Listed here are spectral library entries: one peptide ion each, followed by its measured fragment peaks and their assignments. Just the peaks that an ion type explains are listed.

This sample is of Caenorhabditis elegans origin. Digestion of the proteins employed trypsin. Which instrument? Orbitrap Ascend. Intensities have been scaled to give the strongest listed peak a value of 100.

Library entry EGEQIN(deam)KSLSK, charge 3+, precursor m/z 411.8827
86.096/32.7 <L/I immonium>
101.071/7.5 <Q immonium>
102.055/21.1 <a1+>
129.102/43.7 <y1-H2O+>
130.086/10.5 <y1-NH3+>
147.113/22.9 <y1+>
159.076/5.4 <a2+>
169.061/31.6 <b2-H2O+>
187.071/6.7 <b2+>
216.134/6.2 <y2-H2O+>
234.145/20.9 <y2+>
240.098/14.8 <int. EQ-H2O>
244.129/11.6 <int. N(deam)K>
258.109/5.9 <int. EQ>
281.682/9.2 <y5++>
297.120/12.3 <int. GEQ-H2O>
298.103/24.1 <b3-H2O+>
315.130/16.5 <int. GEQ>
330.190/13.6 <y6-H2O++>
330.681/14.6 <y6-NH3++>
339.195/100.0 <y6++>
347.229/5.8 <y3+>
386.731/4.8 <y7-H2O++>
395.737/23.8 <y7++>
416.252/4.3 <y4-H2O+>
426.162/13.7 <b4-H2O+>
434.261/43.2 <y4+>
450.762/12.7 <y8-H2O++>
451.254/33.3 <y8-NH3++>
515.284/6.6 <y9-H2O++>
552.798/4.6 <y10++>
562.356/14.0 <y5+>
659.374/6.9 <y6-H2O+>
677.383/55.8 <y6+>
790.466/4.8 <y7+>
Estimated probability: 0.99